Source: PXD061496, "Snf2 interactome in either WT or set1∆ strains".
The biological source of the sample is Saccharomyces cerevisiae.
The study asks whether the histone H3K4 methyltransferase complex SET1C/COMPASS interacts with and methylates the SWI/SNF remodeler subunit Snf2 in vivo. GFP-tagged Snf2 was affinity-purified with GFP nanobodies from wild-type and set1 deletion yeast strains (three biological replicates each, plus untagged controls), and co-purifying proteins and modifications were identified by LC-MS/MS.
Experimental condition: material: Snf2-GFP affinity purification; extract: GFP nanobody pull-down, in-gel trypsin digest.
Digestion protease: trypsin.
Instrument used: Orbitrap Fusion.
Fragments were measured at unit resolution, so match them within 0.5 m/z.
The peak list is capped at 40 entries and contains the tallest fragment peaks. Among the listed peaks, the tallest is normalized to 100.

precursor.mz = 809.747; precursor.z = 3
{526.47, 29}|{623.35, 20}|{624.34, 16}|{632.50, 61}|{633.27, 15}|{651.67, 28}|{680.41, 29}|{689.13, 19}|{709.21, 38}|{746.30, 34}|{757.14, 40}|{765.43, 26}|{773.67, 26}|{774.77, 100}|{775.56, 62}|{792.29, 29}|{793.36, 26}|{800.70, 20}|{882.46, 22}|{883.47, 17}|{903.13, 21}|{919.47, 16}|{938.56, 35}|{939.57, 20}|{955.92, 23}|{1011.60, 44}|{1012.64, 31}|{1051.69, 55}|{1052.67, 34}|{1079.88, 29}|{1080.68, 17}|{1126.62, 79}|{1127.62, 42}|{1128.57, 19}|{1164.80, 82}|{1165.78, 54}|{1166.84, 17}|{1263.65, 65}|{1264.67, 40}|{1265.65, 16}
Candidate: LRPEQLSNIIHDESD(cam)TISFR
Assignment confidence: very low, 35%
Fragment assignments:
  526.47 b9++
  623.35 y5+
  632.50 y10++
  651.67 b11++
  689.13 y11++
  709.21 b12++
  773.67 b13++
  882.46 y7+
  938.56 b8+
  939.57 b8+ isotope
  1011.60 y8+
  1012.64 y8+ isotope
  1051.69 b9+
  1052.67 b9+ isotope
  1079.88 y18++
  1126.62 y9+
  1127.62 y9+ isotope
  1164.80 b10+
  1165.78 b10+ isotope
  1263.65 y10+
  1264.67 y10+ isotope